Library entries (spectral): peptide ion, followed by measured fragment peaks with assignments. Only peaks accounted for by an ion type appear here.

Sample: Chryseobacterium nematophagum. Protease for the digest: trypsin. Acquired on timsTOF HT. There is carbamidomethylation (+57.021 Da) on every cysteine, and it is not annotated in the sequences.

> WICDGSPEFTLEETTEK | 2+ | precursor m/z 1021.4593
272.178 / 2 = a2
300.170 / 2 = b2
420.119 / 2 = internal-CDGS
460.205 / 2 = b3
478.249 / 2 = y4
575.226 / 2 = b4
607.290 / 1 = y5
632.248 / 2 = b5
691.289 / 4 = a6
701.270 / 4 = b6-18
719.285 / 10 = b6
719.302 / 2 = y6-17
736.334 / 3 = y6
945.387 / 2 = b8
1097.536 / 2 = y9
1193.499 / 1 = b10
1323.630 / 12 = y11
1467.692 / 2 = y13
1742.745 / 14 = y15
1855.825 / 2 = y16
2041.915 / 100 = p
Reliability: 0.99

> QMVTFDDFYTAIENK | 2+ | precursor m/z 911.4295
261.157 / 14 = y2
359.175 / 42 = b3
372.189 / 21 = y3-18
390.202 / 56 = y3
442.214 / 15 = b4-18
443.194 / 24 = b4-17
460.221 / 15 = b4
503.287 / 17 = y4
574.318 / 21 = y5
589.277 / 25 = b5-18
590.267 / 24 = b5-17
675.366 / 63 = y6
704.304 / 20 = b6-18
819.333 / 14 = b7-18
838.430 / 81 = y7
985.492 / 19 = y8
1100.536 / 26 = y9
1215.556 / 88 = y10
1362.623 / 45 = y11
1463.670 / 100 = y12
1562.744 / 17 = y13
Reliability: 0.99

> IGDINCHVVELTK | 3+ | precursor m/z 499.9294
248.161 / 6 = y2
361.247 / 9 = y3
490.289 / 14 = y4
541.766 / 7 = y9-17^2
589.356 / 31 = y5
606.829 / 22 = y10^2
688.425 / 43 = y6
825.489 / 48 = y7
985.513 / 11 = y8
1099.562 / 38 = y9
1137.540 / 5 = b10
1327.679 / 23 = y11
1384.695 / 100 = y12
Reliability: 0.99